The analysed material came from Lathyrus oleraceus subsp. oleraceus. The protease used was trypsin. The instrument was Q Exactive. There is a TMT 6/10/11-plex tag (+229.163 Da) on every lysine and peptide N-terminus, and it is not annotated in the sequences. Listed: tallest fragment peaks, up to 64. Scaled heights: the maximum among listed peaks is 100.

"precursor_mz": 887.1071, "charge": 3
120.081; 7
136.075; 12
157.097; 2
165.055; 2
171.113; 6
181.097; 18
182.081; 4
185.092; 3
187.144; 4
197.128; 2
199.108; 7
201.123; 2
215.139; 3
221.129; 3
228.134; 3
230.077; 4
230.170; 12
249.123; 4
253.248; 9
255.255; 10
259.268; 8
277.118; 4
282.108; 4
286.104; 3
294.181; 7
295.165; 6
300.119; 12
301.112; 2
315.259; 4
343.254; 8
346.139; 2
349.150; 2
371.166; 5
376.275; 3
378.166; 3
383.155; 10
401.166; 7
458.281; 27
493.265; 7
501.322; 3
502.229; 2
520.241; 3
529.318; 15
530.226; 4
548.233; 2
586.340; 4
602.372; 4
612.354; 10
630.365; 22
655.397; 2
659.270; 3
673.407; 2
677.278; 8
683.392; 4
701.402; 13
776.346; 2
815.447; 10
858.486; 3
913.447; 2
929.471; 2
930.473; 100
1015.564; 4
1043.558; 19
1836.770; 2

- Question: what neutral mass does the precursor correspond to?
  Result 2658.299 Da; calc: (m/z − 1.00728) × 3.

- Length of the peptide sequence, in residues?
  Length: 22 residues.

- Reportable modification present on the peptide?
  No, nothing to report.

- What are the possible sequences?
  LDATANDIPSDTFEVQGYPTLY
Confidence in the match: 99%

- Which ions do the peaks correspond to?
  182.08 [y1]; 295.17 [y2]; 493.27 [y4]; 343.25 [b1]; 458.28 [b2]; 529.32 [b3]; 630.37 [b4]; 701.40 [b5]; 815.45 [b6]; 930.47 [b7]; 1043.56 [b8]; 612.35 [b4-H2O]; 683.39 [b5-H2O]; 913.45 [b7-NH3]; 315.26 [a1]; 501.32 [a3]; 602.37 [a4]; 673.41 [a5]; 1015.56 [a8]; 157.10 [int. PS-CO]; 171.11 [int. PT-CO]; 181.10 [int. PT-H2O]; 185.09 [int. PS]; 187.14 [int. TL-CO]; 197.13 [int. TL-H2O]; 199.11 [int. PT]; 215.14 [int. TL]; 221.13 [int. TF-CO]; 228.13 [int. VQ]; 230.08 [int. ND]; 249.12 [int. TF]; 277.12 [int. FE]; 282.11 [int. PSD-H2O]; 300.12 [int. PSD]; 301.11 [int. AND]; 349.15 [int. QGY]; 378.17 [int. TFE]; 401.17 [int. PSDT]; 548.23 [int. PSDTF]; 677.28 [int. PSDTFE]; 120.08 [Imm-F]; 136.08 [Imm-Y]; 230.17 [cleaved tag]